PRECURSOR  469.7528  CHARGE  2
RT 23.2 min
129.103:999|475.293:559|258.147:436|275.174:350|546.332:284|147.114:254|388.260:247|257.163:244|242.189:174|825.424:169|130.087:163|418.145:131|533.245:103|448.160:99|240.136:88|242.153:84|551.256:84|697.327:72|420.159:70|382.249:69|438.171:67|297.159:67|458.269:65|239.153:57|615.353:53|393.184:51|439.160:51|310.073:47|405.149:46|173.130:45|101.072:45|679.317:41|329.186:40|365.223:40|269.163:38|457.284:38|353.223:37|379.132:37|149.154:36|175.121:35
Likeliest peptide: LKC(triox)ASIQK
Confidence in the match: favoured
Also possible: LKC(triox)ASLQK [outside chance]
The I/L forms fit the peaks equally well.
Ion assignments for the first candidate:
y1: 147.114
y2: 275.174
y3: 388.260
y4: 475.293
y5: 546.332
y6: 697.327
y7: 825.424
b2: 242.189
b3: 393.184
b5: 551.256
y1-18: 129.103
y1-17: 130.087
y2-18: 257.163
y2-17: 258.147
y4-18: 457.284
y4-17: 458.269
y6-18: 679.317
b5-18: 533.245
internal-IQ: 242.153
internal-C(triox)AS: 310.073
internal-SIQ: 329.186
internal-KC(triox)AS: 438.171
immonium Q: 101.072

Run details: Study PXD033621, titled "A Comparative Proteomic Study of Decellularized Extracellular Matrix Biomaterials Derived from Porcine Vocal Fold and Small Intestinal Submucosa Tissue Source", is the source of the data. Sample organism: Sus scrofa. Experimental condition: material: small intestinal submucosa; treatment: decellularized (commercial). Proteolytic enzyme: trypsin. The peptides were measured on Orbitrap Fusion.